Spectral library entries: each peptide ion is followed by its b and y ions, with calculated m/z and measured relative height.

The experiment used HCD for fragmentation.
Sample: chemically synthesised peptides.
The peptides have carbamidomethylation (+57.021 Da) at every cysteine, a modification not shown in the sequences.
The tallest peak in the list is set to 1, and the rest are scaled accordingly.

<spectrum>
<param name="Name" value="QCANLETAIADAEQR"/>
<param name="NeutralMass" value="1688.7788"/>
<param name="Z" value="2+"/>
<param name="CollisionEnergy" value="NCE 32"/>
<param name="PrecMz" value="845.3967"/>
<masses>175.119 289.096 303.178 360.134 432.220 474.177 503.257 587.261 618.284 689.321 716.303 802.405 873.442 888.388 974.490 1103.533 1216.617 1330.660 1401.697 1561.728</masses>
<heights>0.150 0.310 0.310 0.160 0.100 0.110 0.640 0.040 0.290 0.710 0.040 0.500 0.540 0.020 1.000 0.960 0.300 0.320 0.410 0.030</heights>
<label>"y1" "b2" "y2" "b3" "y3" "b4" "y4" "b5" "y5" "y6" "b6" "y7" "y8" "b8" "y9" "y10" "y11" "y12" "y13" "y14"</label>
</spectrum>

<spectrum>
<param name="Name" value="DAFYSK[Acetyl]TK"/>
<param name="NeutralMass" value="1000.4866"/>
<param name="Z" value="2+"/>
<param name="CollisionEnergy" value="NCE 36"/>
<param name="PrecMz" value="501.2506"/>
<masses>147.113 187.071 248.160 334.140 418.266 505.298 668.361 815.430</masses>
<heights>0.070 0.350 0.330 0.070 0.290 1.000 0.870 0.310</heights>
<label>"y1" "b2" "y2" "b3" "y3" "y4" "y5" "y6"</label>
</spectrum>

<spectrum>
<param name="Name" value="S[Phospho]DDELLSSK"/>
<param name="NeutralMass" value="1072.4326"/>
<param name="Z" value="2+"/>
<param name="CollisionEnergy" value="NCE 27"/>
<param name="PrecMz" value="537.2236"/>
<masses>147.113 234.145 321.177 434.261 527.102 547.345 676.388 791.415 906.441</masses>
<heights>0.510 0.300 1.000 0.700 0.050 0.670 0.780 0.390 0.110</heights>
<label>"y1" "y2" "y3" "y4" "b4" "y5" "y6" "y7" "y8"</label>
</spectrum>

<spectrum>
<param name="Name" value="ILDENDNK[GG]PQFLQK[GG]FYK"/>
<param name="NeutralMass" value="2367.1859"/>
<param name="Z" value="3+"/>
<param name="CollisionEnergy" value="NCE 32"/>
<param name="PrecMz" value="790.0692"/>
<masses>147.113 227.175 310.176 342.202 457.245 471.245 656.856 699.382 777.925 827.441 834.946 892.460 940.525 1056.496 1071.516 1087.594 1215.652 1312.705 1554.843</masses>
<heights>0.120 0.250 0.150 0.110 0.190 0.030 0.140 0.280 0.080 0.250 0.030 0.040 0.290 0.060 0.080 0.220 0.060 1.000 0.040</heights>
<label>"y1" "b2" "y2" "b3" "y3" "b4" "y9^2" "y4" "y10^2" "y5" "y11^2" "y12^2" "y6" "b8" "y15^2" "y7" "y8" "y9" "y10"</label>
</spectrum>